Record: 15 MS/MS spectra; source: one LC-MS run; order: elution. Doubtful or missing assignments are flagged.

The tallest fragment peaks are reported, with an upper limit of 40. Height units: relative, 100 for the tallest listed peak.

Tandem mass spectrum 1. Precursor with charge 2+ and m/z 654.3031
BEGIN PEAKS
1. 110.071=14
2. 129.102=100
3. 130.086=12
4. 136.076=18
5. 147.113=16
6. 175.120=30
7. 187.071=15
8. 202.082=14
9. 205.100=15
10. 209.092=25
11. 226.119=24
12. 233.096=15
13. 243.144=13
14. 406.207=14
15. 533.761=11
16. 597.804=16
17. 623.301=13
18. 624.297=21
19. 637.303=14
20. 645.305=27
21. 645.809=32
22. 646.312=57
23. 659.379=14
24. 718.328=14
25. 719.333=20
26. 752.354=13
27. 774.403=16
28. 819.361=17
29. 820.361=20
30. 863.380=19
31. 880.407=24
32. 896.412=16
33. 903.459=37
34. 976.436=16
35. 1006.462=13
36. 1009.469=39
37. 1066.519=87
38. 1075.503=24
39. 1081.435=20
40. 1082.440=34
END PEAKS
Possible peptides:
1. TMVEQNTDDVR | 90%
Calculated monoisotopic mass: 1306.5823 Da; Precursor neutral mass: 1306.592 Da; Stretches of unproven order: T1-M2, E4-Q5, N6-V10
Ions assigned: y1 175.12; a2 205.10; b2 233.10; y6 719.33; y8 976.44; y9 1075.50

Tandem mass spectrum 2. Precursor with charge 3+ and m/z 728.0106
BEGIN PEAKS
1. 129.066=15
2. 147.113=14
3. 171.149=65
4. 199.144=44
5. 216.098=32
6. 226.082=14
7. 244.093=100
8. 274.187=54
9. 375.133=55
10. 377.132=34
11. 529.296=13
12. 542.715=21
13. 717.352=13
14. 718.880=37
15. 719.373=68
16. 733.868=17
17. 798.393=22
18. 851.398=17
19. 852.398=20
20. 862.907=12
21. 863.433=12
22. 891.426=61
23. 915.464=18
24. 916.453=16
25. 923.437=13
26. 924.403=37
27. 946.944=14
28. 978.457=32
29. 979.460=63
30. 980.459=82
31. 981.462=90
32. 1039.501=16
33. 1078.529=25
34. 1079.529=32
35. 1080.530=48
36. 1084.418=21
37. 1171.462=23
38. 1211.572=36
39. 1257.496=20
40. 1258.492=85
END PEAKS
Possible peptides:
1. GAGSQGEETNLVANHSSPGDVR | 90%
Calculated monoisotopic mass: 2181.0047 Da; Precursor neutral mass: 2181.010 Da; Stretches of unproven order: G1-A2, G3-Q5, T9-V12, A13-H15, S16-D20, V21-R22
Ions assigned: b2 129.07; y2 274.19; y7 717.35; y14++ 733.87; y15++ 798.39; y16++ 862.91; y17++ 891.43; y18-NH3++ 946.94; y10 1039.50

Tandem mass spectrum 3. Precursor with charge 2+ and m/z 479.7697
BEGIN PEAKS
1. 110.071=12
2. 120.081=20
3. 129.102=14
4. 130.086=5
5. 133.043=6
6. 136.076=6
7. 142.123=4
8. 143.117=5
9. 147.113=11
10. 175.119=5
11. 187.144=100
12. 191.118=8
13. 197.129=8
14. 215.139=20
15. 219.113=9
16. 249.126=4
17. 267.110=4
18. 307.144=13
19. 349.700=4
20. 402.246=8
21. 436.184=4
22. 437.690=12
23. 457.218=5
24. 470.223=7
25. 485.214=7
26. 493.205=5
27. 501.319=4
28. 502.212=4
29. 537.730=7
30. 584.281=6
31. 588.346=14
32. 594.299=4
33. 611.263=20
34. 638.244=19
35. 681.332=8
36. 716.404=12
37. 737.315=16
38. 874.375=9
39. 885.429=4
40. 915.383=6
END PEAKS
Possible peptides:
1. EIQSVINR | 99%
Calculated monoisotopic mass: 957.5243 Da; Precursor neutral mass: 957.525 Da; Stretches of unproven order: E1-I2, I6-N7
Ions assigned: y1 175.12; a2 215.14; y6-H2O++ 349.70; y3 402.25; y4 501.32; y5 588.35; y6 716.40
Likely also present: TIFAEHVSDEC(+57.02)K (3+, m/z 479.22): y1 147.11; y2 307.14; y3 436.18; y5 638.24; y6 737.32; y7 874.38

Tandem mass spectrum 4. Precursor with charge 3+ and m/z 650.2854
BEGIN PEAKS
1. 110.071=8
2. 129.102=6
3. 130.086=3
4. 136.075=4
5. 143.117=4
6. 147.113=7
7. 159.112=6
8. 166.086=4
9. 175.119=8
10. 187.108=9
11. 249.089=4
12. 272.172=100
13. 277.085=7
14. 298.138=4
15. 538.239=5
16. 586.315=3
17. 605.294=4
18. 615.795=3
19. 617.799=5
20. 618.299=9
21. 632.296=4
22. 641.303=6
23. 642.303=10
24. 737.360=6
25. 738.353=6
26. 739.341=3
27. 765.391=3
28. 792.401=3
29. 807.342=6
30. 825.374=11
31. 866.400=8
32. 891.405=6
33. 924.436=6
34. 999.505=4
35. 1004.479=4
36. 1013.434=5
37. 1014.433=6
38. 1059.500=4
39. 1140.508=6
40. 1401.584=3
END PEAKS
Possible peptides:
1. M(+15.99)ENM(+15.99)SEVSSLHDGLDPR | 60%
Precursor neutral mass: 1947.834 Da
Ions assigned: H immonium 110.07; int(VS-CO) 159.11; y1 175.12; int(VS) 187.11; a2 249.09; y2 272.17; b2 277.09

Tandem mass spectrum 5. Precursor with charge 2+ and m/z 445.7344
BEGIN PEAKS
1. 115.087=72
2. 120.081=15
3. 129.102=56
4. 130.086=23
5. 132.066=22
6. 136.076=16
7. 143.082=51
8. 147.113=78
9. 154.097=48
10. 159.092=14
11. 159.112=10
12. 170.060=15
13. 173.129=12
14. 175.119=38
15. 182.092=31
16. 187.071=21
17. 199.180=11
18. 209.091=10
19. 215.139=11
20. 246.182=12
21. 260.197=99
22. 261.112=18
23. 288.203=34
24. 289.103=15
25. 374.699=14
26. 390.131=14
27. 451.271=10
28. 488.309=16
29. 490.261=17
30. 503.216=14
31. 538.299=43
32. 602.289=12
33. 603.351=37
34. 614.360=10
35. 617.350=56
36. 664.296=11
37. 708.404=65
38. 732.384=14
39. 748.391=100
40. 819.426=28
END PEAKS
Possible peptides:
1. AAMEELVK | 99%
Calculated monoisotopic mass: 889.4579 Da; Precursor neutral mass: 889.454 Da; Stretches of unproven order: E5-L6
Ions assigned: a2 115.09; y1-H2O 129.10; y1-NH3 130.09; b2 143.08; y1 147.11; y2 246.18; y6++ 374.70; int(MEE) 390.13; y4 488.31; int(MEEL) 503.22; y5 617.35; y6 748.39; y7 819.43

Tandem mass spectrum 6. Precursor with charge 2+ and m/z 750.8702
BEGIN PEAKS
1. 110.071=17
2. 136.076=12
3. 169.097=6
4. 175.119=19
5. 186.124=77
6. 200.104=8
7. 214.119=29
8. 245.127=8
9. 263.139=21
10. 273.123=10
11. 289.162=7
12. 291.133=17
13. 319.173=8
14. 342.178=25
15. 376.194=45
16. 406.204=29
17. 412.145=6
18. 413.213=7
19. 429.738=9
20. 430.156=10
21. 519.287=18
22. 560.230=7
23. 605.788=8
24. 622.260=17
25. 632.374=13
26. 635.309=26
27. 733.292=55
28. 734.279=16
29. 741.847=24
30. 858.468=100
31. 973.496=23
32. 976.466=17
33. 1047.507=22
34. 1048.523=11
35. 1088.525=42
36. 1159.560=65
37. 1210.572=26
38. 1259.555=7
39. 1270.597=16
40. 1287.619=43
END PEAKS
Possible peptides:
1. NVQADDPELLSSGR | 99%
Calculated monoisotopic mass: 1499.7216 Da; Precursor neutral mass: 1499.726 Da; Stretches of unproven order: N1-V2, P7-E8, S12-G13
Ions assigned: y1 175.12; a2 186.12; int(QA) 200.10; b2 214.12; y3 319.17; b3 342.18; y4 406.20; b4 413.21; y8++ 429.74; int(QADD) 430.16; y5 519.29; y6 632.37; y12-H2O++ 635.31; y8 858.47; y9 973.50; y10 1088.53; y11 1159.56; y12-NH3 1270.60; y12 1287.62

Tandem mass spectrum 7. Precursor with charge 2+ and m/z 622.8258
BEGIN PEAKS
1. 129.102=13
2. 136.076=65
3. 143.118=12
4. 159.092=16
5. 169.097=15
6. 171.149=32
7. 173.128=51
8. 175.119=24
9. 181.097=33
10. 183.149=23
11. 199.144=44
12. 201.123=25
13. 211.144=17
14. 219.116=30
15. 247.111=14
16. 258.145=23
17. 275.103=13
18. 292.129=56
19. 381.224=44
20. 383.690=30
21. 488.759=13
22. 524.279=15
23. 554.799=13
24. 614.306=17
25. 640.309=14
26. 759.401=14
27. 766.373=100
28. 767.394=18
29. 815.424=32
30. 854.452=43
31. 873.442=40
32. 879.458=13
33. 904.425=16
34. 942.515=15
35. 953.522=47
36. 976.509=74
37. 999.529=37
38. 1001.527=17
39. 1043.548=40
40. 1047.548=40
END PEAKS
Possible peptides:
1. SGVSVTIDDPVR | 75%
2. YQVSWSLPHK | 15%
Another sequence also explains some of the peaks.
Precursor neutral mass: 1243.637 Da
Ions assigned for the first candidate: y1 175.12; parent-NH3++ 614.31; b8 759.40; y7 815.42; y9 1001.53

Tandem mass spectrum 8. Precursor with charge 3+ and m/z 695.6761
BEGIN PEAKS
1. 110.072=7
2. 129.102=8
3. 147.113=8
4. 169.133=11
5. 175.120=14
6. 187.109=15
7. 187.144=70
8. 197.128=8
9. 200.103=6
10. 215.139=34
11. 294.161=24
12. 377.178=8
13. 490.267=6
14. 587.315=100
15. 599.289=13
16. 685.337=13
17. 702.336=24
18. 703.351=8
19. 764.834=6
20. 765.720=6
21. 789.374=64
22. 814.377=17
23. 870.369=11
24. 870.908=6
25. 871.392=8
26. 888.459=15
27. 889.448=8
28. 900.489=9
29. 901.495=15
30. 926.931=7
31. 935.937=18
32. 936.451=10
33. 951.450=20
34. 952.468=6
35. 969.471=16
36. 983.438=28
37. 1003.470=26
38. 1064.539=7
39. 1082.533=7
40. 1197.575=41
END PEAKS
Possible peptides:
1. TILGGHTDSSIDVSDPISDR | 99%
Calculated monoisotopic mass: 2084.0022 Da; Precursor neutral mass: 2084.006 Da; Stretches of unproven order: T1-I2, L3-S10, S18-D19
Ions assigned: H immonium 110.07; y1 175.12; int(VS) 187.11; a2 187.14; b2-H2O 197.13; b2 215.14; y5++ 294.16; y3 377.18; y4 490.27; y5 587.32; b12++ 599.29; y6 702.34; y7 789.37; y8 888.46; b18-H2O++ 889.45; y18-H2O++ 926.93; y18++ 935.94; b10-H2O 951.45; b10 969.47; y9 1003.47; b11-H2O 1064.54; b11 1082.53; b12 1197.58

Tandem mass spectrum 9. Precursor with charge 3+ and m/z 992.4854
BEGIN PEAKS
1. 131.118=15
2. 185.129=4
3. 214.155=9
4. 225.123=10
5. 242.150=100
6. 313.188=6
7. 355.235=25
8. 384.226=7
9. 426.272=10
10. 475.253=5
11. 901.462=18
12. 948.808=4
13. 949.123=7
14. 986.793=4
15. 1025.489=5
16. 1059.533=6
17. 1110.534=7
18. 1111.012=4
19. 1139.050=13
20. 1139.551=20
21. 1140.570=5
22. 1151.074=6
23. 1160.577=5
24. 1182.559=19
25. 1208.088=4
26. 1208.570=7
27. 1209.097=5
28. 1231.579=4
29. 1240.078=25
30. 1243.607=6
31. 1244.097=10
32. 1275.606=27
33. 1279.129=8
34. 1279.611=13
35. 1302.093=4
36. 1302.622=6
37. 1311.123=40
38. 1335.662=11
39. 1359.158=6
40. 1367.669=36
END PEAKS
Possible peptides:
1. IQIAADSGGLM(+15.99)ERPC(+57.02)SLTGTPESIEQAK | 90%
Calculated monoisotopic mass: 2974.4376 Da; Precursor neutral mass: 2974.434 Da; Stretches of unproven order: I1-Q2, G9-L10, M11-L17, G19-T20, P21-I24, E25-K28
Ions assigned: int(IA) 185.13; a2 214.16; b2-NH3 225.12; b2 242.15; int(QIA) 313.19; b3 355.24; int(QIAA) 384.23; b4 426.27; y4 475.25; y8 901.46; y18++ 1025.49; y10 1059.53; y20++ 1110.53; y21++ 1139.05; y21++ 13C 1139.55; y11 1160.58; y22++ 1182.56; y23-NH3++ 1231.58; y23++ 1240.08; y24++ 1275.61; y25-H2O++ 1302.09; y25-NH3++ 1302.62; y25++ 1311.12; y26-CH4SO++ 1335.66; y26-NH3++ 1359.16; y26++ 1367.67

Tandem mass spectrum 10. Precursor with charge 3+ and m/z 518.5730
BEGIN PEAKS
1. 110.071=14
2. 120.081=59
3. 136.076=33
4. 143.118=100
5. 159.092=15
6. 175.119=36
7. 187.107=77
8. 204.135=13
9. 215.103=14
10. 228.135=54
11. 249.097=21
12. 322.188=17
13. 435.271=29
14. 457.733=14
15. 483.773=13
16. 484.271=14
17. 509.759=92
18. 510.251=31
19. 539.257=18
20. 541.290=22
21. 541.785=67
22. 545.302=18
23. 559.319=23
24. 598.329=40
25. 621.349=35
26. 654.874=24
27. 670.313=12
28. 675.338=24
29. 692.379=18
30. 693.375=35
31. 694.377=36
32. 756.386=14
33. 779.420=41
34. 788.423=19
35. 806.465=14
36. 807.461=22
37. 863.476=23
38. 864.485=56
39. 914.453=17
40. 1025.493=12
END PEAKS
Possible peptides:
1. DVFDYGTMDHVVR | 90%
Calculated monoisotopic mass: 1552.6980 Da; Precursor neutral mass: 1552.697 Da; Stretches of unproven order: D1-V2, F3-D4, G6-T7, M8-V12
Ions assigned: H immonium 110.07; F immonium 120.08; Y immonium 136.08; y1 175.12; a2 187.11; b2 215.10; y8++ 457.73; y9++ 539.26; y11++ 670.31; y6 756.39; y8 914.45

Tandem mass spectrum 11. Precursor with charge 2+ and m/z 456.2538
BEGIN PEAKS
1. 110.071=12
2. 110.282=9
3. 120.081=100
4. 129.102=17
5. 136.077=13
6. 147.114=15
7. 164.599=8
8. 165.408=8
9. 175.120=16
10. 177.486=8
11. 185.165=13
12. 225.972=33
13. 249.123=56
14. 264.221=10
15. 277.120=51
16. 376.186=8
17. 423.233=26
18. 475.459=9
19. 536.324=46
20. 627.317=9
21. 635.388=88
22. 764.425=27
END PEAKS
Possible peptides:
1. FEVITFR | 99%
Calculated monoisotopic mass: 910.4913 Da; Precursor neutral mass: 910.493 Da; Stretches of unproven order: T5-F6
Ions assigned: F immonium 120.08; y1 175.12; a2 249.12; b2 277.12; b3 376.19; y3 423.23; y4 536.32; y5 635.39; y6 764.43

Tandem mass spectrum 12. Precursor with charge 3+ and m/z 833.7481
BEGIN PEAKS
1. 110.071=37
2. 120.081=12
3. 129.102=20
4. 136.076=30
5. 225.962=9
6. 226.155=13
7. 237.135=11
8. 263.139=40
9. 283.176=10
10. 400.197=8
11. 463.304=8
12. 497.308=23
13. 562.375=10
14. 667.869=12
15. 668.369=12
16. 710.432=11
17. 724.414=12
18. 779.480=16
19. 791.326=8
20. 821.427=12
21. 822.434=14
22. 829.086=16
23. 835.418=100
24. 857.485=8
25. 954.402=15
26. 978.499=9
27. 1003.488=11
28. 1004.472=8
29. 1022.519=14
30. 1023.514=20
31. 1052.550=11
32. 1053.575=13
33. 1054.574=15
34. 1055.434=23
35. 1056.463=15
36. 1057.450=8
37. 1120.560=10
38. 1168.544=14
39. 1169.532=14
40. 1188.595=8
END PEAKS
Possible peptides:
1. HVIIVFTDGAYNM(+15.99)GGSPTFTVEK | 90%
Calculated monoisotopic mass: 2498.2152 Da; Precursor neutral mass: 2498.222 Da; Stretches of unproven order: H1-V2, F6-A10, Y11-M13, G14-K23
Ions assigned: H immonium 110.07; F immonium 120.08; y1-H2O 129.10; Y immonium 136.08; b2 237.14; b4 463.30; b5 562.38; b19-H2O++ 1003.49; y10 1022.52; b10 1053.58; b10 13C 1054.57; b22-NH3++ 1168.54

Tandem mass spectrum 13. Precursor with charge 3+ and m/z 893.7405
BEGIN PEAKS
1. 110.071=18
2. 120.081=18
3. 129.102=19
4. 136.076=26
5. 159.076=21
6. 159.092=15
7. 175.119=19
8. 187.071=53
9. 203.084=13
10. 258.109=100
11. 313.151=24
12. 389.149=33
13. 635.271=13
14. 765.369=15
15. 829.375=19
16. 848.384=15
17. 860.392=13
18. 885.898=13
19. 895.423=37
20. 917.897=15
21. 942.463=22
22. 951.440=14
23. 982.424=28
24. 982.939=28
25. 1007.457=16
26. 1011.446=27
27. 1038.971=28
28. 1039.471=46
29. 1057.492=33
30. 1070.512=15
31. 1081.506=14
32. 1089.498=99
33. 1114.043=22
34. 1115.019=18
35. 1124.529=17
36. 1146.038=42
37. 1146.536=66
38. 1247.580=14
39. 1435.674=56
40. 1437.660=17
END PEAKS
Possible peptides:
1. GEAMITLEDM(+15.99)HPDVIYNVC(+57.02)WNR | 99%
Calculated monoisotopic mass: 2678.1927 Da; Precursor neutral mass: 2678.200 Da; Stretches of unproven order: G1-E2, M10-H11, P12-V14, N17-V18, C19-N21
Ions assigned: H immonium 110.07; Y immonium 136.08; a2 159.08; W immonium 159.09; y1 175.12; b2 187.07; int(AM) 203.08; b3 258.11; b4 389.15; y4 635.27; y6 848.38; y13++ 860.39; y14-CH4SO++ 885.90; y14++ 917.90; y15++ 982.42; y7 1011.45; y16++ 1038.97; y16++ 13C 1039.47; y17-CH4SO++ 1057.49; y17++ 1089.50; y8 1124.53; y18++ 1146.04; y18++ 13C 1146.54; y11 1435.67

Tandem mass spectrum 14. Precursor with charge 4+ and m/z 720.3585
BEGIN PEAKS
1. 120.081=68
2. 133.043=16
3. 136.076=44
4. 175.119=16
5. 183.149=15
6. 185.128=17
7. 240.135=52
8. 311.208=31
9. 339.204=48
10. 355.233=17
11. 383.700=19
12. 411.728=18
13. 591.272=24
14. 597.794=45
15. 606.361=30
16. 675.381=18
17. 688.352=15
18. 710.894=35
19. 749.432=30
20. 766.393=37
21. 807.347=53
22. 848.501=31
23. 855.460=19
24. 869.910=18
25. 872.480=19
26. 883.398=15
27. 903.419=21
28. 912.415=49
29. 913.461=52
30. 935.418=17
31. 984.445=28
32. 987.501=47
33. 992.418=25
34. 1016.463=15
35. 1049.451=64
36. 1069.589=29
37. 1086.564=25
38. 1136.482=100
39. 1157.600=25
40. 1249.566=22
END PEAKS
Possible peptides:
1. RPEGVPLVYESFNWQHGVFVGASM(+15.99)R | 60%
Precursor neutral mass: 2877.405 Da
Ions assigned: F immonium 120.08; Y immonium 136.08; y1 175.12; b7 749.43; b8 848.50; y15++ 869.91
Likely also present: LAVAVDGVNALWGR (2+, m/z 720.90): b2 185.13; b4 355.23; y8 872.48; y9 987.50; y10 1086.56; y11 1157.60

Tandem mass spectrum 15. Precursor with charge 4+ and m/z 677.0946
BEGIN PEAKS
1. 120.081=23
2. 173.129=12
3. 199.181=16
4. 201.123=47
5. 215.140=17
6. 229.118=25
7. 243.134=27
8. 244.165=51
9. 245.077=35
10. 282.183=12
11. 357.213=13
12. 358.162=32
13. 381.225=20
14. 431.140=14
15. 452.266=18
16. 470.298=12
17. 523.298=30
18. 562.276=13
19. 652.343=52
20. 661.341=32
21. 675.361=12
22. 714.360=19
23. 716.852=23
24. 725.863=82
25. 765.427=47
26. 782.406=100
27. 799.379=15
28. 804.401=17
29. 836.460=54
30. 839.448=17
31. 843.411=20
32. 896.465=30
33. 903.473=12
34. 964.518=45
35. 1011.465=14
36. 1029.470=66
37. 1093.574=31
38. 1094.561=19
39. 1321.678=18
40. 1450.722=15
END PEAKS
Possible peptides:
1. LSVGLEDEADIIEDLEQALEAAHPK | 99%
Calculated monoisotopic mass: 2704.3443 Da; Precursor neutral mass: 2704.349 Da; Stretches of unproven order: L1-S2, V3-G4, E6-D7, D14-L15, P24-K25
Ions assigned: a2 173.13; b2 201.12; int(LE-CO) 215.14; int(DI) 229.12; int(LE) 243.13; y2 244.17; int(ED) 245.08; b3-H2O 282.18; b4 357.21; int(LED) 358.16; y3 381.23; int(DEAD) 431.14; y4 452.27; b5 470.30; y5 523.30; y6 652.34; y12++ 661.34; b7 714.36; y13-H2O++ 716.85; y13++ 725.86; y7 765.43; y14++ 782.41; y8 836.46; b8 843.41; y16++ 896.47; y9 964.52; b10-H2O 1011.47; b10 1029.47; y10 1093.57; y12 1321.68; y13 1450.72

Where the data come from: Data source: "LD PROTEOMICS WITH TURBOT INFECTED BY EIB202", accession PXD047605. Sample species: Scophthalmus maximus. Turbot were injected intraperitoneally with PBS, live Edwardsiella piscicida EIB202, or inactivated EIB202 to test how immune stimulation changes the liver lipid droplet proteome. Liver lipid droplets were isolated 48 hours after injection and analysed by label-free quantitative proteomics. Experimental condition: material: liver lipid droplets; time: 48 hours post-injection; treatment: PBS injection (control). Digestion was done with trypsin. These are HCD spectra acquired on Q Exactive HF.